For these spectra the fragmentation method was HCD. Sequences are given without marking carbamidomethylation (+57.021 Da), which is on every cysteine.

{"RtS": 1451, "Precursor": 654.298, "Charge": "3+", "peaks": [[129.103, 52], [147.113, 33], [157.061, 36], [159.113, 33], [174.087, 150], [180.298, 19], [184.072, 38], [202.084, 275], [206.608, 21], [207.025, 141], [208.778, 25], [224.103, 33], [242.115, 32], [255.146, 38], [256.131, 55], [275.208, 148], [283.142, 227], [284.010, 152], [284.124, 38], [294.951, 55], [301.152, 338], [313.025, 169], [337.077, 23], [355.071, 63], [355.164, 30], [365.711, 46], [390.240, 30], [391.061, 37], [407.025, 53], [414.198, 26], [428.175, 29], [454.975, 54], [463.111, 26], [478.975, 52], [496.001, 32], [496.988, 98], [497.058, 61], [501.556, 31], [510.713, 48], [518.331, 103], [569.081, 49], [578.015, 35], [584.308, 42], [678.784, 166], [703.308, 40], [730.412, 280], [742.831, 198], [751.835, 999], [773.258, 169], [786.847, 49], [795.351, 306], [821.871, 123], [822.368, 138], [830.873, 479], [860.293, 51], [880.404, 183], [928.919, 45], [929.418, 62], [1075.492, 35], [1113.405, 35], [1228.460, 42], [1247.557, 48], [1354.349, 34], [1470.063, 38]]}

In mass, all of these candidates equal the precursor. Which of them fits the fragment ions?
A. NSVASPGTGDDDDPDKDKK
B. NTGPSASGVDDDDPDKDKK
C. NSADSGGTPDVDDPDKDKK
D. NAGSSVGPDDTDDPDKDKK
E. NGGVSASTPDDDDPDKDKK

NSVASPGTGDDDDPDKDKK, option A. Count of matched b and y ions: 14 for A, 7 for B, 8 for C, 6 for D and 7 for E.

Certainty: high, 99%
Peak labels: 751.835: y14(2+) | 830.873: y16(2+) | 301.152: b3 | 795.351: y15(2+) | 730.412: y6 | 202.084: b2 | 283.142: b3-H2O | 742.831: y14-H2O(2+) | 880.404: y17(2+) | 174.087: a2 | 275.208: y2 | 822.368: y16-H2O(2+) iso1 | 821.871: y16-H2O(2+) | 518.331: y4 | 256.131: internal ASP | 129.103: y1-H2O | 786.847: y15-NH3(2+) | 365.711: y6(2+) | 584.308: internal PDKDK | 703.308: y13(2+) | 284.124: b3-NH3 | 184.072: b2-H2O | 1075.492: y9 | 147.113: y1 | 224.103: internal SPG-H2O | 242.115: internal SPG | 355.164: b4-NH3 | 390.240: y3